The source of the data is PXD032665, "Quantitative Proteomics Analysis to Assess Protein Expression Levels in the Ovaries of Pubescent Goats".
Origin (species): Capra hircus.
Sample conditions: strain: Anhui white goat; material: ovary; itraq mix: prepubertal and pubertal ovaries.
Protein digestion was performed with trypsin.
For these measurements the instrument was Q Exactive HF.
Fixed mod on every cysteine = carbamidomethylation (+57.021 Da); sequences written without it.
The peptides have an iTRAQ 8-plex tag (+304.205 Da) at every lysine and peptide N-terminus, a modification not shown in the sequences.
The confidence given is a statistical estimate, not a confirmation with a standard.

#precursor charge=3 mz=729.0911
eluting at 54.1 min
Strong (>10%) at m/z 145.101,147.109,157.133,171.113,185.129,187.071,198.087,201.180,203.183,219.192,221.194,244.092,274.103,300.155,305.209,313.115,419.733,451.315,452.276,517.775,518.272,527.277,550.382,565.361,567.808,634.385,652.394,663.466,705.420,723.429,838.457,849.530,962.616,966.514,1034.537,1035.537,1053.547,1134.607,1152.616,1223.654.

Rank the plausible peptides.
FISADQSVALGELVK
Posterior probability: 99%

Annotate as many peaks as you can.
157.13 (int. AL-CO), 171.11 (int. VA), 185.13 (int. AL), 187.07 (int. AD), 244.09 (int. DQ), 274.10 (int. SAD), 300.16 (int. LGE), 305.21 (intact tag), 451.32 (y1), 452.28 (b1), 550.38 (y2), 565.36 (b2), 634.39 (b3-H2O), 652.39 (b3), 663.47 (y3), 705.42 (b4-H2O), 723.43 (b4), 838.46 (b5), 849.53 (y5), 962.62 (y6), 966.51 (b6), 1035.54 (b7-H2O), 1053.55 (b7), 1134.61 (b8-H2O), 1152.62 (b8), 1223.65 (b9)